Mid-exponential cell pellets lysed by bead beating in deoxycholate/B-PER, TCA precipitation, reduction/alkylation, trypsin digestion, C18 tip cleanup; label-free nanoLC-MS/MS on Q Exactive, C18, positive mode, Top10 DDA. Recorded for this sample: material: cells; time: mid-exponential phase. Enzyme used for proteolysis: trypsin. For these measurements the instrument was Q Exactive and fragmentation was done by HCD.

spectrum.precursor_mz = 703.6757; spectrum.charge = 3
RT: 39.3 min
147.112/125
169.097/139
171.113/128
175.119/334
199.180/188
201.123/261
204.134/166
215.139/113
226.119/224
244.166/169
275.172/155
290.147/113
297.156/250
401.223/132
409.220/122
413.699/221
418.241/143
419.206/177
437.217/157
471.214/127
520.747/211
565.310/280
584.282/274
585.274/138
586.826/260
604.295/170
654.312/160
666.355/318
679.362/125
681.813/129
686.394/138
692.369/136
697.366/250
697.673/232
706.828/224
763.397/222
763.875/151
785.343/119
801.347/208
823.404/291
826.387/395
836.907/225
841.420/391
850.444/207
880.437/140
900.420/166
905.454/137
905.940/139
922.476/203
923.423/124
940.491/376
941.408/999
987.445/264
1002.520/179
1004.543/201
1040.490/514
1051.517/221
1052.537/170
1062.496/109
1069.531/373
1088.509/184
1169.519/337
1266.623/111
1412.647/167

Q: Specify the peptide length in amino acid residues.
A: A total of 18 residues.

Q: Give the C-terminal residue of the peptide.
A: Arginine, symbol R.

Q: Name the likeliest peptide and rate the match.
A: EGIHFISGVEVDC(cam)TFKDR [confident]

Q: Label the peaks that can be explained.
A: {"int GI": 171.113, "y_1+": 175.119, "int IS": 201.123, "y_2+": 290.147, "a_4+": 409.220, "y_6++": 413.699, "y_3+": 418.241, "b_4-H2O+": 419.206, "b_4+": 437.217, "y_7++": 471.214, "y_8++": 520.747, "y_4+": 565.310, "b_5+": 584.282, "y_9++": 585.274, "y_11-H2O++": 654.312, "y_5+": 666.355, "b_6-H2O+": 679.362, "b_6+": 697.366, "prec-H2O+++": 697.673, "y_12++": 706.828, "b_8-H2O+": 823.404, "y_6+": 826.387, "y_14++": 836.907, "b_8+": 841.420, "b_9-H2O+": 922.476, "b_9+": 940.491, "y_7+": 941.408, "y_8+": 1040.490, "b_10-H2O+": 1051.517, "b_10+": 1069.531, "y_9+": 1169.519, "y_12+": 1412.647}

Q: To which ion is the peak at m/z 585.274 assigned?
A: What appears at m/z 585.274 is y_9++, namely the last 9 residues (EVDCTFKDR), charge 2+.

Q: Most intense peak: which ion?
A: Assignment for m/z 941.408: y_7+, i.e. the last 7 residues (DCTFKDR), charge 1+.